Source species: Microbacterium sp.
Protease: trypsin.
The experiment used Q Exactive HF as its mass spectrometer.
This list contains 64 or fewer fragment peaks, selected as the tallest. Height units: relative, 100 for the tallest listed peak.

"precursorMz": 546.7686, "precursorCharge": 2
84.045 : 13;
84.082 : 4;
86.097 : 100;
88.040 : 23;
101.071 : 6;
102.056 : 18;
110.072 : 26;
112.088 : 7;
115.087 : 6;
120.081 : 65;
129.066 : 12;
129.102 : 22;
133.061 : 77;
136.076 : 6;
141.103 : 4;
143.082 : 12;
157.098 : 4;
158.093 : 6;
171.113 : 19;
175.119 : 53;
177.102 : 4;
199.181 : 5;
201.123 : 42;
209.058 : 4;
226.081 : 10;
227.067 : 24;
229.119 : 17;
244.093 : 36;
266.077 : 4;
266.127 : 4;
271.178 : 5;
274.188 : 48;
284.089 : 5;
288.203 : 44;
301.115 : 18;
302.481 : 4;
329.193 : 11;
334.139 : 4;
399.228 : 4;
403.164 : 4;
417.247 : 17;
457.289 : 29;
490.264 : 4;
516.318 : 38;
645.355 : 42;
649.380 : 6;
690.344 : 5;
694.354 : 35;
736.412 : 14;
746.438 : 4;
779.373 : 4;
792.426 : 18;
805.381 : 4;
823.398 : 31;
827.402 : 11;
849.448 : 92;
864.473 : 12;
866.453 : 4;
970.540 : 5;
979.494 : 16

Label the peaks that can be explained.
E-H2O immonium at 84.045, L/I immonium at 86.097, a1 at 88.040, Q immonium at 101.071, E immonium at 102.056, R-NH3 immonium at 112.088, F immonium at 120.081, y1-NH3 at 158.093, y1 at 175.119, int. EV-CO at 201.123, b2-H2O at 226.081, b2-NH3 at 227.067, int. EV at 229.119, b2 at 244.093, y2-NH3 at 271.178, b3-NH3 at 284.089, y2 at 288.203, b3 at 301.115, int. GFE at 334.139, y3 at 417.247, y4 at 516.318, y5 at 645.355, y6 at 792.426, y7 at 849.448

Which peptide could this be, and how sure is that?
DQGFEVEIR
Confidence in the match: firm

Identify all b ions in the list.
b2 and b3.